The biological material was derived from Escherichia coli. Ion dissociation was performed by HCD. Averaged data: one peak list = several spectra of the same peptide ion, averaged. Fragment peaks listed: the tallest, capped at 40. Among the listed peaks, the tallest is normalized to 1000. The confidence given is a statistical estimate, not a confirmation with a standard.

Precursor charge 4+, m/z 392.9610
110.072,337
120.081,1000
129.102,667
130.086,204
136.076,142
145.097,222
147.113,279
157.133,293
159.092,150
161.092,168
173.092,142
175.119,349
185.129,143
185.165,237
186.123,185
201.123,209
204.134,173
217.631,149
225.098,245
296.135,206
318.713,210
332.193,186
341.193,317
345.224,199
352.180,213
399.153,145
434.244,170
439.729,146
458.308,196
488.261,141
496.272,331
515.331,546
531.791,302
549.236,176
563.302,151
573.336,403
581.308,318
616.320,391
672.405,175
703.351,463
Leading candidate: GKFTFIATSGAFHGK
Confidence: 0.99
Mods: none
Formula: C74H109N19O19
Matched intensity: 56%
Protein: Putrescine aminotransferase (patA, P42588)
Residues: 169-183
Protein's organism: Escherichia coli
Order not shown by the fragments: G1-K2, F3-T4, I6-T8, G10-A11
Identified fragments:
- 120.081: imm(F)
- 129.102: y1-H2O
- 703.351: y7
- 616.320: y6
- 110.072: imm(H)
- 581.308: b5
- 341.193: y3
- 157.133: internal IA-CO
- 147.113: y1
- 145.097: internal AT-CO
- 352.180: y7²⁺
- 130.086: y1-NH3
- 332.193: internal FIA
- 186.123: b2
- 204.134: y2
- 434.244: b4
- 563.302: b5-H2O
- 185.129: internal IA
- 173.092: internal AT
- 488.261: y4